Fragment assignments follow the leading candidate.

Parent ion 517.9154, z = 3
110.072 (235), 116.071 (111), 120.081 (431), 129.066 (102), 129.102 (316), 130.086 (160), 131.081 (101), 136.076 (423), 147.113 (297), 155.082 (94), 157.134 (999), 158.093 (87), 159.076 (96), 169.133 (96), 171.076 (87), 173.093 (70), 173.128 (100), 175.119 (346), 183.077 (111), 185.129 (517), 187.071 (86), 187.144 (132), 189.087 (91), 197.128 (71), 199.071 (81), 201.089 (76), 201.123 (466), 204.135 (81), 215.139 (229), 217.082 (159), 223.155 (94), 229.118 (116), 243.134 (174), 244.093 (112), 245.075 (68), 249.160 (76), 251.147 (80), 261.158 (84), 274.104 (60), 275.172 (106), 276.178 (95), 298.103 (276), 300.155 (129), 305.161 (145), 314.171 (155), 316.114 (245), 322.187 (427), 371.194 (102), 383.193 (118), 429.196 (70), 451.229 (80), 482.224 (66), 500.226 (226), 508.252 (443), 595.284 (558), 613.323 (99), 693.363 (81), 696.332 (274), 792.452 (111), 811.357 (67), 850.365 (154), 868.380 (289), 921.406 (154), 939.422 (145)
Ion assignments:
mz,ion
157.134,a2
595.284,y5
185.129,b2
201.123,internal DI-CO
508.252,y4
120.081,imm(F)
322.187,y2
175.119,y1
868.380,y8
298.103,internal EAD-H2O
696.332,y6
316.114,internal EAD
215.139,internal LE-CO
243.134,internal LE
217.082,internal DT
314.171,b3
921.406,y9-H2O
850.365,y8-H2O
939.422,y9
305.161,y2-NH3
300.155,internal ADI
229.118,internal DI
244.093,internal AGD
183.077,internal EA-H2O
371.194,internal ADIA
129.066,internal AG
613.323,b6
159.076,internal AD-CO
189.087,internal TS
158.093,y1-NH3
171.076,internal TS-H2O
187.071,internal AD
199.071,internal DT-H2O
451.229,y3
201.089,internal EA
173.093,internal EA-CO
429.196,internal LEAD
811.357,y7
482.224,b5-H2O
274.104,internal GDT
Shortlist:
* ALEADIAGDTSGEFR, probability 0.99
PTMs: none
Chemical formula: C65H102N18O26
Calculated mass: 1550.7213 Da
Mass error: +2.0 ppm
Share of listed intensity explained: 71%
Backbone bonds with an ion: 11 of 14
Species: Caenorhabditis elegans

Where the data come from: Species listed for the study: Caenorhabditis elegans and Homo sapiens. Proteolysis: trypsin. MS2 spectra: HCD, acquired on Q Exactive HF.